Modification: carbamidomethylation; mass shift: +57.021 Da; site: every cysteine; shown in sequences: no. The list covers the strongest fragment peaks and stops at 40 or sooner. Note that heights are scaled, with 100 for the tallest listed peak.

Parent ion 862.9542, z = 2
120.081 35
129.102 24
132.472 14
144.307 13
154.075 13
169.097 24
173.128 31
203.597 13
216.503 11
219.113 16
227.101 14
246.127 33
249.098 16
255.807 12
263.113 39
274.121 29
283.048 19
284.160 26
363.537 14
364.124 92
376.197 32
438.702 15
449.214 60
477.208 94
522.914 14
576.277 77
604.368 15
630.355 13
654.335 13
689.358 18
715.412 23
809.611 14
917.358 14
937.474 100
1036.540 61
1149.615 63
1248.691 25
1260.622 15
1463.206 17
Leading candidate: [Gln->pyro-Glu]-QHDIVIVGYSPLGTSR, 0.90
Mods: cyclisation to pyroglutamate on the N-terminus
Chemical formula: C77H121N21O24
Bond coverage: 7 of 15
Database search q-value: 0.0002
Protein match: NADP-dependent oxidoreductase domain-containing protein (LOC115595426, A0A671V8K8)
Taxon: Sparus aurata
Residues the ladder does not order: Q1-H2, G8-S10, P11-R16
Labelled peaks:
| m/z | ion |
|---|---|
| 249.10 | b(2) |
| 364.12 | b(3) |
| 449.21 | a(4) |
| 477.21 | b(4) |
| 576.28 | b(5) |
| 630.36 | y(6) |
| 689.36 | b(6) |
| 937.47 | y(9) |
| 1036.54 | y(10) |
| 1149.62 | y(11) |
| 1248.69 | y(12) |

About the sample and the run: The sample under study is from Sparus aurata. Sample details: material: liver; trial: hypoxia; time: 48 h. The peptides result from digestion with trypsin. MS instrument: Q Exactive.